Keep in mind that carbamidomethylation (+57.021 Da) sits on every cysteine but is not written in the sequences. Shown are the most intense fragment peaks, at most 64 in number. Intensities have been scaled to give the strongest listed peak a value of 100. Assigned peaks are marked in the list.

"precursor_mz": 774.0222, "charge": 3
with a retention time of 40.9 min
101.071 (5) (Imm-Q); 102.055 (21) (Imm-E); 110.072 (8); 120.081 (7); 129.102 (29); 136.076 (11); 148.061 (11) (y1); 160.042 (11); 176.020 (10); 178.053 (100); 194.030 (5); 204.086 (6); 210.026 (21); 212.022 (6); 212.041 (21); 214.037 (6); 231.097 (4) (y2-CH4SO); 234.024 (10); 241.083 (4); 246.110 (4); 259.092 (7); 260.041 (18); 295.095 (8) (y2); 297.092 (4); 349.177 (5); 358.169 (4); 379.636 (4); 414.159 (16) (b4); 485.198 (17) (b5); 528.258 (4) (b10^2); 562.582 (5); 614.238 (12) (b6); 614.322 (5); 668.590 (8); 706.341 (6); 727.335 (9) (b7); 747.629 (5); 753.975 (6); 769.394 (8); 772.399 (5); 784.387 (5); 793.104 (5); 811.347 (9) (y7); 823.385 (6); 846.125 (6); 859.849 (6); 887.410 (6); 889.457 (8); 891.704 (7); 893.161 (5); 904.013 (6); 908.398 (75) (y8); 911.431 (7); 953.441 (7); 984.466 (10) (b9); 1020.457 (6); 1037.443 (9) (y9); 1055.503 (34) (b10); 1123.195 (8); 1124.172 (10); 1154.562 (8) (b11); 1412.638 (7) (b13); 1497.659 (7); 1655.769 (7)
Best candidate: (pyro)-QSSQAELKEAVEEPSSKDVM(ox)E
Reliability: near certain, 99%
Modifications: cyclisation to pyroglutamate on the N-terminus and oxidation on M20
Formula: C95H154N24O41S
Calculated monoisotopic mass: 2319.0424 Da
Matched intensity: 36%
Backbone bonds with an ion: 12 of 20
From protein: Chromogranin-A (CHGA, P10645)
Residues: 111-131
Residues the ladder does not order: Q1-Q4, K8-E9, S15-V19

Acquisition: Taxon: Homo sapiens. Conditions of this sample: strain: hGLU-Venus ileal organoid line; material: FACS-sorted cells from ileal organoids; genotype: Venus knock-in at proglucagon locus; extract: peptide extract (acetonitrile precipitation, SPE, reduced and alkylated). The peptides were analyzed without enzymatic digestion. The instrument was Q Exactive.